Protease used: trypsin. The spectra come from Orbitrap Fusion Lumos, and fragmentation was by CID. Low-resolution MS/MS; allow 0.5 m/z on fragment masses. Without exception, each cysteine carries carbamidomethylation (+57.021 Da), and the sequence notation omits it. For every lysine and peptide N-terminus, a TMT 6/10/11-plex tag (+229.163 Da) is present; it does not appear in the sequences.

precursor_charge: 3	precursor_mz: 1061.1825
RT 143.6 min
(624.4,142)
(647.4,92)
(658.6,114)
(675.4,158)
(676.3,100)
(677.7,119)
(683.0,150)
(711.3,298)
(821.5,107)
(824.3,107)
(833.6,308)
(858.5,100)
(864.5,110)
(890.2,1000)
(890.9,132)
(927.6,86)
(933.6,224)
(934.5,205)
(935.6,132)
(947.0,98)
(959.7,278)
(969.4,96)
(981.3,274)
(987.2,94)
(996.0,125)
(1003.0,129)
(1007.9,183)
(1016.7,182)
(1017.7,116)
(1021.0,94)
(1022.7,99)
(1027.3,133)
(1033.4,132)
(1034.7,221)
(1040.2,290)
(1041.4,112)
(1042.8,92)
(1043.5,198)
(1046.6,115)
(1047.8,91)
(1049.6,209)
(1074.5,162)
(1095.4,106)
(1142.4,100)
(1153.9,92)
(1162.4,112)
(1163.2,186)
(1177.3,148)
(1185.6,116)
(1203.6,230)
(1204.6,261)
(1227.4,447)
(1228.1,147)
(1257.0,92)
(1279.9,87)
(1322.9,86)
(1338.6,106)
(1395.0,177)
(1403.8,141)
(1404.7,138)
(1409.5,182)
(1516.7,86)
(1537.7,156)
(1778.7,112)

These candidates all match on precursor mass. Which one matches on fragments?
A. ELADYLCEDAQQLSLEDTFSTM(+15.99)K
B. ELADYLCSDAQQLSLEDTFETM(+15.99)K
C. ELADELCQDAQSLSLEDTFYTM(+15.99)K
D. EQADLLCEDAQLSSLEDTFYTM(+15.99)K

A fits best.

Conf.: near certain, 99%
Peaks accounted for: y3 = 624.4, y4 = 711.3, b5 = 821.5, b12++ = 833.6, y5 = 858.5, b13++ = 890.2, b14++ = 933.6, y6 = 959.7, y7 = 1074.5, y8 = 1203.6, b19-H2O++ = 1227.4, b20++ = 1279.9, b9 = 1338.6, y10 or b22++ = 1403.8, y11 = 1516.7, b11 = 1537.7